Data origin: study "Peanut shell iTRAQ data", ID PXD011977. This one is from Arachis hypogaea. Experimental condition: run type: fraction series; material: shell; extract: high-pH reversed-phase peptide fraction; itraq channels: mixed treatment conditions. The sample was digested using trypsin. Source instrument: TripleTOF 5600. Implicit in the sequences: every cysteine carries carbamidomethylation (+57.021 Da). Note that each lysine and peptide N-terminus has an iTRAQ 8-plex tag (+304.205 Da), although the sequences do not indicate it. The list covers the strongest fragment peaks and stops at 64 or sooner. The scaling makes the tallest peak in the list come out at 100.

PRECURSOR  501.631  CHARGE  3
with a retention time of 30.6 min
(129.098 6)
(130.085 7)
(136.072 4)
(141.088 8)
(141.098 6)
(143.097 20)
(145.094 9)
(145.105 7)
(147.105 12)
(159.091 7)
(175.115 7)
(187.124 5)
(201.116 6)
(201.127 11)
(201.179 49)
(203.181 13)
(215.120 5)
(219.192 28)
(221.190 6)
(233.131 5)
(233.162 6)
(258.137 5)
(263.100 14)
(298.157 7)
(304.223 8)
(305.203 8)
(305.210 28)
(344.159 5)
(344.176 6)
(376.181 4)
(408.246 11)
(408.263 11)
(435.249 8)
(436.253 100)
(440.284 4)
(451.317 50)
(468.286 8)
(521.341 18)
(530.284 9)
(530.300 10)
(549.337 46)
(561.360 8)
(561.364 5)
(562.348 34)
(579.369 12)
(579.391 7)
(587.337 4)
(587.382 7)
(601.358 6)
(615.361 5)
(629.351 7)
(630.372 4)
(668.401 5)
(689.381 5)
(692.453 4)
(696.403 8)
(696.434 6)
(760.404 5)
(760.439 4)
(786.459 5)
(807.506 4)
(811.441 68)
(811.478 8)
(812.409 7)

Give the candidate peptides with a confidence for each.
MLFDIQK, probability 99%

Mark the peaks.
263.100 (int. FD); 305.210 (tag ion); 408.263 (a1); 436.253 (b1); 451.317 (y1); 521.341 (a2); 549.337 (b2); 561.364 (y2-H2O); 562.348 (y2-NH3); 579.369 (y2); 668.401 (a3); 692.453 (y3); 696.403 (b3); 811.441 (b4)